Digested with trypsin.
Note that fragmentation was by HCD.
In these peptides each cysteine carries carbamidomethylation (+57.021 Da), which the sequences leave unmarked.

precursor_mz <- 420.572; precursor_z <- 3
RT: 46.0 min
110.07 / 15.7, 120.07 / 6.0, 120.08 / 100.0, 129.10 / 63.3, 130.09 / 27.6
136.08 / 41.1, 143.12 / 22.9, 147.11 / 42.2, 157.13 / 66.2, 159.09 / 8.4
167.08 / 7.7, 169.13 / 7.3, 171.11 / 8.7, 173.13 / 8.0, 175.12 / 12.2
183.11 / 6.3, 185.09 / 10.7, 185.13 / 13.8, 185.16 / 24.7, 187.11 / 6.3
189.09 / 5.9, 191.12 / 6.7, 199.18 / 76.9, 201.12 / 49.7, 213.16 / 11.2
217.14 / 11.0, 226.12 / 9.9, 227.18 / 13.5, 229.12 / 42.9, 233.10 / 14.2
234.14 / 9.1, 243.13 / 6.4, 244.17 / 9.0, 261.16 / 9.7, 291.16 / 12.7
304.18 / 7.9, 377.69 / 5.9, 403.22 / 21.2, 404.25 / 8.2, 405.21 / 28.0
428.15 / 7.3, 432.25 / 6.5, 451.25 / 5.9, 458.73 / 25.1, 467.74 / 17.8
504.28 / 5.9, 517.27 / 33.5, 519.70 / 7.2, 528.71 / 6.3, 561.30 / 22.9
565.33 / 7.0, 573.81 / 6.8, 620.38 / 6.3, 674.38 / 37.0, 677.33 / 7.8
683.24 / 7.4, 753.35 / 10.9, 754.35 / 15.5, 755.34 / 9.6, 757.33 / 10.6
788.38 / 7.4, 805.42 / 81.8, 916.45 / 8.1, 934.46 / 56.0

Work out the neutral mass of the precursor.
With 1.00728 as the proton mass, (m/z − 1.00728) × 3 = 1258.694 Da.

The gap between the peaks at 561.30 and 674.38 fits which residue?
For a gap of 113.08, the match is leucine or isoleucine (L/I), with residue mass 113.08.

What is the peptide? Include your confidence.
LIVEMLEREK
Confidence: 99%

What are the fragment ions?
  147.11 y_1
  432.25 y_3
  561.30 y_4
  674.38 y_5
  805.42 y_6
  403.22 y_6++
  934.46 y_7
  467.74 y_7++
  517.27 y_8++
  573.81 y_9++
  227.18 b_2
  129.10 y_1-H2O
  130.09 y_1-NH3
  916.45 y_7-H2O
  458.73 y_7-H2O++
  199.18 a_2

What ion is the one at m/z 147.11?
The peak at m/z 147.11 is assigned to y_1, which represents the last residue (K), charge 1+.

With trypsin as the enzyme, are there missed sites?
Yes: after R8 (1 in all).

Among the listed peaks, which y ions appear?
y1, y3, y4, y5, y6, y7, y8 and y9.